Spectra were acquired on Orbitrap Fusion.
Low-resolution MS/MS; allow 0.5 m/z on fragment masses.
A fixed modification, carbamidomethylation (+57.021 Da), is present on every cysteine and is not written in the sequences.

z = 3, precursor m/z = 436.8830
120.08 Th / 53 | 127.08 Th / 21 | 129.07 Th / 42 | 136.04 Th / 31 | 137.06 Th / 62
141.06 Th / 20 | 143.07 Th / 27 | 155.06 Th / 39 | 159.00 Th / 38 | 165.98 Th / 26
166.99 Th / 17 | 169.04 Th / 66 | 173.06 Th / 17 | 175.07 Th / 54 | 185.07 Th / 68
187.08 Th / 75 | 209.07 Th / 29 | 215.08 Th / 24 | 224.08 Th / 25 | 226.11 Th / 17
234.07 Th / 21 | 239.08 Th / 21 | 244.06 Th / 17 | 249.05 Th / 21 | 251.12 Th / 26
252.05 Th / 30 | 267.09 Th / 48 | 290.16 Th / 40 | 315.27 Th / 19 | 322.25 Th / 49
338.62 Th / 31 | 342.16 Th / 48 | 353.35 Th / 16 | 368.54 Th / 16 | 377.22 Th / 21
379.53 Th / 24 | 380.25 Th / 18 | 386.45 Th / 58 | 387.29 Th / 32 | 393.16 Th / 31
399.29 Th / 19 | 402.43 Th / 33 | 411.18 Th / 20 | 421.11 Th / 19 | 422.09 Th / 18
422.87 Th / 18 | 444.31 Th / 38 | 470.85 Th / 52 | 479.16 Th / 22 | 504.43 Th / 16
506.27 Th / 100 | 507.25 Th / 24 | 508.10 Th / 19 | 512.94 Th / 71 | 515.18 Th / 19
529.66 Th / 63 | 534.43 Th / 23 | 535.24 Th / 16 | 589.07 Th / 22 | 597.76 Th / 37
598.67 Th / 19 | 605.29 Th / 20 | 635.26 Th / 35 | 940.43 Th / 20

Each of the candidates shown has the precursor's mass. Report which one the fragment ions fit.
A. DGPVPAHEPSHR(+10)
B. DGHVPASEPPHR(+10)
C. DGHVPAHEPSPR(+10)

DGPVPAHEPSHR(+10) (A). Matched b and y ions stand at 11 for A, 6 for B and 9 for C.

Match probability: 99%
Peak identities:
m/z 155.06: b2-18
m/z 173.06: b2
m/z 185.07: y1
m/z 252.05: b3-18
m/z 322.25: y2
m/z 386.45: y6^2
m/z 402.43: b8^2
m/z 470.85: y8^2
m/z 506.27: y4
m/z 507.25: y4 iso1
m/z 597.76: y11^2
m/z 635.26: y5
m/z 940.43: y8